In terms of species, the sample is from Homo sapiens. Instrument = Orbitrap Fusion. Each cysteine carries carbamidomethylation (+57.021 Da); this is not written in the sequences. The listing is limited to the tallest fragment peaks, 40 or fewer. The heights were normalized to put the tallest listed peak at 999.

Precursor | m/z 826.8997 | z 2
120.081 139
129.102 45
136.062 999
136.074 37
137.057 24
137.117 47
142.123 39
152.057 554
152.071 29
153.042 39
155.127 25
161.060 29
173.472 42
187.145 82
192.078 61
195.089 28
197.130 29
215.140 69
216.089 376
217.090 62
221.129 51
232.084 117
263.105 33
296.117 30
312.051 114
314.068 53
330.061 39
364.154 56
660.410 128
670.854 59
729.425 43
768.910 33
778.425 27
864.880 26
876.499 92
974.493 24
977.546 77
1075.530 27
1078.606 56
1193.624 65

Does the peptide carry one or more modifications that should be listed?
Yes. Modification entry: phosphorylation on S8, a heavy SILAC label on K13 and a heavy SILAC label on K14.

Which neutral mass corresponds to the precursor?
The expression (m/z − 1.00728) × 2 evaluates to 1651.785 Da.

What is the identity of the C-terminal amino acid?
K, that is, lysine.

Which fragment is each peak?
155.127 y1 +K(+8); 660.410 y6; 974.493 y8 +FS(ph); 1075.530 y9 +T; 215.140 b2 +LT; 137.117 y1-H2O; 729.425 y7-H3PO4; 876.499 y8-H3PO4; 977.546 y9-H3PO4; 1078.606 y10-H3PO4; 1193.624 y11-H3PO4; 670.854 y12-H3PO4 2+; 197.130 b2-H2O; 187.145 a2; 364.154 internal TFD; 120.081 imm. F

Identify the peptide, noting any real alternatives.
LTFDTTFS(ph)PNTGK(+8)K(+8) - 99%

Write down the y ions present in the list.
y1, y6, y8 and y9.

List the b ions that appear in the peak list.
b2.